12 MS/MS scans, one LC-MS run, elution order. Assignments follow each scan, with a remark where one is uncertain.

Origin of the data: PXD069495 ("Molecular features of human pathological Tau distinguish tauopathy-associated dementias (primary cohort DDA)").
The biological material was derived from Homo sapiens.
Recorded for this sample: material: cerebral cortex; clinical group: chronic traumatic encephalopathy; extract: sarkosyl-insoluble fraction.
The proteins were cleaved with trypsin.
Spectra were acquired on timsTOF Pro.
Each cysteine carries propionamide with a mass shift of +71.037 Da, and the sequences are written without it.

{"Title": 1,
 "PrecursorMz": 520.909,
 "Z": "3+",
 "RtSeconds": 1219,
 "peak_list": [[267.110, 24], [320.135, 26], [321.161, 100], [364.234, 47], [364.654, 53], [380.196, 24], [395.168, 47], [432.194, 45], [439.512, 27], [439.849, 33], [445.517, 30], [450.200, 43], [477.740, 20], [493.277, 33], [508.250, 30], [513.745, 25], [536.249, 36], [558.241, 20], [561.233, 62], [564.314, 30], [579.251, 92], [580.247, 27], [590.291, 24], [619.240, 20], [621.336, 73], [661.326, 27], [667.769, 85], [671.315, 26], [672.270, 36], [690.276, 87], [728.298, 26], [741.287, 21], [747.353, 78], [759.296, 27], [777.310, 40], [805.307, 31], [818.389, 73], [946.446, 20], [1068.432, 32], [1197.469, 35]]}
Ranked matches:
1. IIHEAGYSE[-18.0106]EECK: 0.65
2. IIHEAGYSEE[-18.0106]ECK: 0.15
The fragments leave the site open.
Source protein: Guanine nucleotide-binding protein G(i) subunit alpha-1 (GNAI1, P63096) | Species: Homo sapiens
Peak annotations for the leading candidate: int(HE) 267.110 | y2 321.161 | b3 364.234 | int(IHE) 380.196 | int(HEAG) 395.168 | y3-H2O 432.194 | y11+++ 445.517 | y3 450.200 | b4 493.277 | y4-H2O 561.233 | b5 564.314 | b6 621.336 | y11++ 667.769 | y5-H2O 672.270 | y5 690.276 | y6-H2O 759.296 | y6 777.310 | y9 1068.432 | y10 1197.469

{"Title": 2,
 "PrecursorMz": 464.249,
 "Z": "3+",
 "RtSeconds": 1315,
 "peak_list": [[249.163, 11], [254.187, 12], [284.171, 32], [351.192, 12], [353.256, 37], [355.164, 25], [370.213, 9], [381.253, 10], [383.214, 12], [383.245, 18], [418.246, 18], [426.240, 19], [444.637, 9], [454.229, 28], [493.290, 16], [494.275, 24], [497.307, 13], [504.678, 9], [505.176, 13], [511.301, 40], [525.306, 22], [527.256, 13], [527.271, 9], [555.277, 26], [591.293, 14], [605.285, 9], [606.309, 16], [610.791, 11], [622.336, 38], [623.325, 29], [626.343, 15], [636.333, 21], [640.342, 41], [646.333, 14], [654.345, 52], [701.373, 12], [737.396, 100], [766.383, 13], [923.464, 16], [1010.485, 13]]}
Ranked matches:
1. VVT[-18.0106]VSGEPEQVHK: 0.85
Modifications: dehydration on T3 | Matched intensity: 75% | Source protein: RNA-binding protein Nova-2 (NOVA2, Q9UNW9) | Species: Homo sapiens
Peak annotations: a3 254.187 | y2 284.171 | a4 353.256 | int(PEQ) 355.164 | b4 381.253 | y3 383.245 | int(PEQV) 454.229 | y4-H2O 493.290 | y4-NH3 494.275 | a6 497.307 | y4 511.301 | b6 525.306 | y10++ 555.277 | int(PEQVH) 591.293 | y5-H2O 622.336 | y5-NH3 623.325 | b7-H2O 636.333 | y5 640.342 | y12++ 646.333 | b7 654.345 | y6 737.396 | y8 923.464 | y9 1010.485

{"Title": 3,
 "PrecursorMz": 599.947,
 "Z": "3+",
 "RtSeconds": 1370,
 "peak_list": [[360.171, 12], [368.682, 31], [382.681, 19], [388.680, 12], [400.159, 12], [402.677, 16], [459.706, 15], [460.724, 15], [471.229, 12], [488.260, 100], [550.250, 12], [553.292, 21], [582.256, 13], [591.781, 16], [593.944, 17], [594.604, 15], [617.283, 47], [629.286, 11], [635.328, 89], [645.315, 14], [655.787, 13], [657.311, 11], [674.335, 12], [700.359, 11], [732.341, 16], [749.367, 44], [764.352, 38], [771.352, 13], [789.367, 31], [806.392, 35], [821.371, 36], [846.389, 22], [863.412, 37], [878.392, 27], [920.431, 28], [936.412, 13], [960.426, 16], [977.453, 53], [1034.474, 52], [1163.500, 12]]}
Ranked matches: no confident match

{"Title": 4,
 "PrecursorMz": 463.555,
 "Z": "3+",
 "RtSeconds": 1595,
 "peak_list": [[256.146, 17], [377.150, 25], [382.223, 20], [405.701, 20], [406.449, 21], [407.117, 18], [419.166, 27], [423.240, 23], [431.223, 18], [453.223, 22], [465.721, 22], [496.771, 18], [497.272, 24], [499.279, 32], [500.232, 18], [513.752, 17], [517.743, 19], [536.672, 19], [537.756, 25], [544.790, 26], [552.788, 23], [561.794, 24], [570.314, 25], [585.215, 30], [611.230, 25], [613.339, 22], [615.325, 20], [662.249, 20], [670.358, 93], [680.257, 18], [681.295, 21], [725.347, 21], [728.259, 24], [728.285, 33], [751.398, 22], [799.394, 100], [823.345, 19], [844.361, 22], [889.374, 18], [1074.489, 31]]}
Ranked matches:
1. SGGIGSMEADHISK: 0.85
Modifications: none | Matched intensity: 25% | Source protein: Phosphoribosylformylglycinamidine synthase (PFAS, O15067) | Species: Homo sapiens | Peptide ends: one end was not made by the enzyme
Peak annotations: y8++ 465.721 | y9-H2O++ 500.232 | y6 670.358 | y7 799.394 | y10 1074.489

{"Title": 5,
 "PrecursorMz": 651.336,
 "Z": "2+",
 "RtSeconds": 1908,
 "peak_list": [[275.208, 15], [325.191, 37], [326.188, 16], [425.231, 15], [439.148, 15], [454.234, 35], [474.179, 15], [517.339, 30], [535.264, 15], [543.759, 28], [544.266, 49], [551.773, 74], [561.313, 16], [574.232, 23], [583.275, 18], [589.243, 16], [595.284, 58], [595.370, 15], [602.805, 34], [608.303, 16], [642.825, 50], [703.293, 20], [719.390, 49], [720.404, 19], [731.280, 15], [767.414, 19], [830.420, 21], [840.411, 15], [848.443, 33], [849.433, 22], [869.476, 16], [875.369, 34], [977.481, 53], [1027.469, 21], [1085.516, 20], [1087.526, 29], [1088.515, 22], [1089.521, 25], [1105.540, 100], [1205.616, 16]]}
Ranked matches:
1. PVQEESDLEKK: 0.99
Modifications: none | Matched intensity: 55% | Source protein: Cytoplasmic dynein 1 intermediate chain 2 (DYNC1I2, Q13409) | Species: Homo sapiens | Peptide ends: one end was not made by the enzyme
Peak annotations: y2 275.208 | b3 325.191 | b4 454.234 | y4 517.339 | y9-H2O++ 544.266 | b5 583.275 | y10++ 602.805 | parent-NH3++ 642.825 | y6 719.390 | y7-H2O 830.420 | y7 848.443 | y8 977.481 | b9 1027.469 | y9-H2O 1087.526 | y9-NH3 1088.515 | y9-NH3 isotope 1089.521 | y9 1105.540

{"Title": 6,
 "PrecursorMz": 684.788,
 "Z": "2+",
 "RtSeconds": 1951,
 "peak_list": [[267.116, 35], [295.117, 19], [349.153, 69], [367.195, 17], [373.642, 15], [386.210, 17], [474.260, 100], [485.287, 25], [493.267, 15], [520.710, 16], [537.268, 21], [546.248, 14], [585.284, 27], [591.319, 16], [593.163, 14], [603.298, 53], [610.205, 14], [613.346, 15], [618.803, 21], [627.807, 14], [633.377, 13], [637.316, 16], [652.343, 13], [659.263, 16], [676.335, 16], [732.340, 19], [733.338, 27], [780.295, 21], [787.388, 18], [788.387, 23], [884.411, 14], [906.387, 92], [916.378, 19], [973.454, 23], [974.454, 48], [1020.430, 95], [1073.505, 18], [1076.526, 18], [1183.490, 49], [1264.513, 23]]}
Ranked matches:
1. NAYNCEEPTEK: 0.99
Modifications: only the fixed ones | Matched intensity: 45% | Source protein: Peroxiredoxin-6 (PRDX6, P30041) | Species: Homo sapiens | Peptide ends: one end was not made by the enzyme
Peak annotations: b3 349.153 | y4 474.260 | y5-H2O 585.284 | y5 603.298 | y6 732.340 | y7 906.387 | y8 1020.430 | y9 1183.490

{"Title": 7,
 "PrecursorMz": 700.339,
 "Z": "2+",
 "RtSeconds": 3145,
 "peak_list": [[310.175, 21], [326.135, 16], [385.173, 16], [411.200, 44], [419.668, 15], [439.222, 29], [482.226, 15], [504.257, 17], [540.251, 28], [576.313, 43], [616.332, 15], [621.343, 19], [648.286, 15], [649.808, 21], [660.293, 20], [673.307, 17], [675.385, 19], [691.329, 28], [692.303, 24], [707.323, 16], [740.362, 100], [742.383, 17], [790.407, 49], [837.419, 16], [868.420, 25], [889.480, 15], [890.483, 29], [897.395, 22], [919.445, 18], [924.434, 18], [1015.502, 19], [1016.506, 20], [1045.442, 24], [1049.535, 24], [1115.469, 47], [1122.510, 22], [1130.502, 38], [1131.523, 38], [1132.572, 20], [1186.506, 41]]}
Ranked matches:
1. LVAAM[+15.9949]EEVFMDK selected as M+1: 0.75
Peak annotations: y4 540.251 | parent-NH3++ 691.329 | y7 897.395 | y9 1115.469 | y10-CH4SO 1122.510 | y10 1186.506

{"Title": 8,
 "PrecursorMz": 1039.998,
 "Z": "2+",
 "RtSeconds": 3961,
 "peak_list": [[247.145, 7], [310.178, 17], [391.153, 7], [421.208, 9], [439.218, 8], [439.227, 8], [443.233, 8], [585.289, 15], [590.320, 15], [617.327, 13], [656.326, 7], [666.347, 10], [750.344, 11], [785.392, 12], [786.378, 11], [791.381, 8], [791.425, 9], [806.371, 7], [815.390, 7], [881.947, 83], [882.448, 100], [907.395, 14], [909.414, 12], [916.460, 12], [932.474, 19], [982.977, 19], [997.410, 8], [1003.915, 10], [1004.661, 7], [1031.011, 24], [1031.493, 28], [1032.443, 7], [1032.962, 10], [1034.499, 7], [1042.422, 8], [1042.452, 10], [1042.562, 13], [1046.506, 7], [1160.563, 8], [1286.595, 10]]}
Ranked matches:
1. DLLQDAQDEKEQLNEYK: 0.85
Modifications: none | Matched intensity: 16% | Source protein: Plectin (PLEC, Q15149) | Species: Homo sapiens | Peptide ends: one end was not made by the enzyme
Peak annotations: y2 310.178 | y3-H2O 421.208 | y3 439.218 | b5 585.289 | b6 656.326 | y5 666.347 | parent-NH3++ 1031.493

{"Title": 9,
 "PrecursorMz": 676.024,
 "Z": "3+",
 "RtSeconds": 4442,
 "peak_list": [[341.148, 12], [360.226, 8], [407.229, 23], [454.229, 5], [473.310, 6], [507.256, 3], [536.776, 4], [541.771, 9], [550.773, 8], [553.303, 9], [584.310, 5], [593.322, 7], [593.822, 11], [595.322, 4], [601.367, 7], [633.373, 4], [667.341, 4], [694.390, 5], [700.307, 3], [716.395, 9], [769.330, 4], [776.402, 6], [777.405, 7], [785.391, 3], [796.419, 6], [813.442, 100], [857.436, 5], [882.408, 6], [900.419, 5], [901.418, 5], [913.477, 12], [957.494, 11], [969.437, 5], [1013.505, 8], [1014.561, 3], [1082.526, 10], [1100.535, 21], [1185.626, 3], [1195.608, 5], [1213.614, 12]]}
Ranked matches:
1. LSLSGHVGFDSLPDQLVNK: 0.99
Modifications: none | Matched intensity: 77% | Source protein: Septin-11 (SEPTIN11, Q9NVA2) | Species: Homo sapiens | Peptide ends: one end was not made by the enzyme
Peak annotations: int(PDQ) 341.148 | y3 360.226 | y7++ 407.229 | int(LPDQ) 454.229 | y4 473.310 | b10++ 507.256 | b11-H2O++ 541.771 | b11++ 550.773 | int(PDQLV) 553.303 | b6 595.322 | y5 601.367 | int(PDQLVN) 667.341 | b7 694.390 | y6 716.395 | y14-NH3++ 776.402 | y7-NH3 796.419 | y7 813.442 | y17++ 913.477 | b10 1013.505 | b11-H2O 1082.526 | b11 1100.535 | a12 1185.626 | b12-H2O 1195.608 | b12 1213.614

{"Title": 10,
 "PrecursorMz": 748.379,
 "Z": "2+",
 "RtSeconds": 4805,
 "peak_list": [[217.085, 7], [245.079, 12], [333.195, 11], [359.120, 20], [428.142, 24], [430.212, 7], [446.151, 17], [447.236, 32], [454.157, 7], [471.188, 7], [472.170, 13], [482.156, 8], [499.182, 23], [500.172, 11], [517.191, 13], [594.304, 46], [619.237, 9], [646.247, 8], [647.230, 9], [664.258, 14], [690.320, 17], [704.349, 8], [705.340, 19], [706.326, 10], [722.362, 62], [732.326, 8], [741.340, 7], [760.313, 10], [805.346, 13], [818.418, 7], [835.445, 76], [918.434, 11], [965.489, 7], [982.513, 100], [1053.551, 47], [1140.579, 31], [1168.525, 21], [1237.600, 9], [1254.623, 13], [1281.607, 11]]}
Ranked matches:
1. TIISYIDEQFE[-18.0106]R: 0.20
2. TIISYIDE[-18.0106]QFER: 0.20
The fragments leave the site open.
Peak annotations for the leading candidate: y5 690.320 | y6 805.346 | y7 918.434 | y9 1168.525 | y10 1281.607

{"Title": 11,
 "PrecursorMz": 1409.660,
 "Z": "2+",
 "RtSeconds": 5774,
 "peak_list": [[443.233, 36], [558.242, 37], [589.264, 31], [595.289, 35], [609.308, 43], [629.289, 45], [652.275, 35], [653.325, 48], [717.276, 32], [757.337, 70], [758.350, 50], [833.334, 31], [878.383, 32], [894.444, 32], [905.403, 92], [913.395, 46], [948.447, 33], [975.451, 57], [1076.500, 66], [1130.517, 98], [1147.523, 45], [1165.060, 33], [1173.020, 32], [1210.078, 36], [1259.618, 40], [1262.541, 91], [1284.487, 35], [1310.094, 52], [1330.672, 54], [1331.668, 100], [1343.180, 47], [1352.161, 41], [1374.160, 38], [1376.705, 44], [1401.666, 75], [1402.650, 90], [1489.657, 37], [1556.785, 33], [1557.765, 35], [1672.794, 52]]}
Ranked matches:
1. EIEDAAQFATADPEPPLEELGYHIY: 0.90
Modifications: none | Matched intensity: 37% | Source protein: Pyruvate dehydrogenase E1 component subunit alpha, somatic form, mitochondrial (PDHA1, P08559) | Species: Homo sapiens | Peptide ends: one end was not made by the enzyme
Peak annotations: b5 558.242 | y4 595.289 | b6 629.289 | b7 757.337 | y7 894.444 | b9 975.451 | b10 1076.500 | b11-NH3 1130.517 | b11 1147.523 | b12 1262.541 | b24-H2O++ 1310.094 | y11 1330.672 | y13 1556.785

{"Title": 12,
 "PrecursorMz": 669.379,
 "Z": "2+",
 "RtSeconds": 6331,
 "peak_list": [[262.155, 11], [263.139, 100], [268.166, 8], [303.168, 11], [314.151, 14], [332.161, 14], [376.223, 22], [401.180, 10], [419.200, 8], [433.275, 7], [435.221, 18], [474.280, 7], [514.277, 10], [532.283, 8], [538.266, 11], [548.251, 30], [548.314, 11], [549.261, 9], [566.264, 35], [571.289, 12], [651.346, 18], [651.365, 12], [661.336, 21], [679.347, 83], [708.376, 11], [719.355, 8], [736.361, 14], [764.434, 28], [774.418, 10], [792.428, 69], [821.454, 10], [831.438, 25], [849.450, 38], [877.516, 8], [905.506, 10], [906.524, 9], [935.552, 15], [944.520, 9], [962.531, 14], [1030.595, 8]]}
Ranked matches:
1. GLPFSSFLILPF: 0.90
Modifications: none | Matched intensity: 56% | Source protein: Ephexin-1 (NGEF, Q8N5V2) | Species: Homo sapiens | Peptide ends: one end was not made by the enzyme
Peak annotations: y2 263.139 | b3 268.166 | int(PFS-H2O) 314.151 | int(PFS) 332.161 | y3 376.223 | int(SSFL) 435.221 | int(PFSSF) 566.264 | b6-H2O 571.289 | int(PFSSFL) 679.347 | a7 708.376 | b7 736.361 | a8 821.454 | b8-H2O 831.438 | b8 849.450 | y8-H2O 905.506 | b9-H2O 944.520 | b9 962.531